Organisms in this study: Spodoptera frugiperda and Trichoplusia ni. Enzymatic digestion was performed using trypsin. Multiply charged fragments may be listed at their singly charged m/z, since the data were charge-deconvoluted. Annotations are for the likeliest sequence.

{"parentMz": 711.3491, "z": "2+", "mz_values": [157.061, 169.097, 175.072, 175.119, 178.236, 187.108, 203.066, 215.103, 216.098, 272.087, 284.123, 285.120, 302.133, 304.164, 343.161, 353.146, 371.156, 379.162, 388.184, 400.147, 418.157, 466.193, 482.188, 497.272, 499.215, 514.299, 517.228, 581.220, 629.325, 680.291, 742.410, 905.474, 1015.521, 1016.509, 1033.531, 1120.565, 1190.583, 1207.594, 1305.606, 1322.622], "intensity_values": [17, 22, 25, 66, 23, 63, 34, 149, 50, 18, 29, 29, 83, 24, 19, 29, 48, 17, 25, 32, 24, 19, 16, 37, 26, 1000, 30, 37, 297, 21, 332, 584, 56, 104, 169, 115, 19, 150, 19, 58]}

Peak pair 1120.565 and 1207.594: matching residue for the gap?
Spacing 87.029 -> serine (S), residue mass 87.032.

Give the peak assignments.
y1 +R (175.119), y2 +E (304.164), y4 +PI (514.299), y5 +D (629.325), y6 +I (742.410), y7 +Y (905.474), y8 +Q (1033.531), y9 +S (1120.565), y10 +S (1207.594), y11 +D (1322.622), b2 +VD (215.103), b3 +S (302.133), b5 +SQ (517.228), b6 +Y (680.291), y4-NH3 (497.272), y8-H2O (1015.521), y8-NH3 (1016.509), y11-NH3 (1305.606), b3-H2O (284.123), b4-H2O (371.156), b5-H2O (499.215), a2 (187.108), int(SS-H2O) (157.061), int(SS) (175.072), int(DS) (203.066), int(SQ) (216.098), int(SQY) (379.162), int(DSSQ) (418.157), int(SSQY) (466.193)

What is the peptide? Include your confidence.
VDSSQYIDPIER (confidence 99%)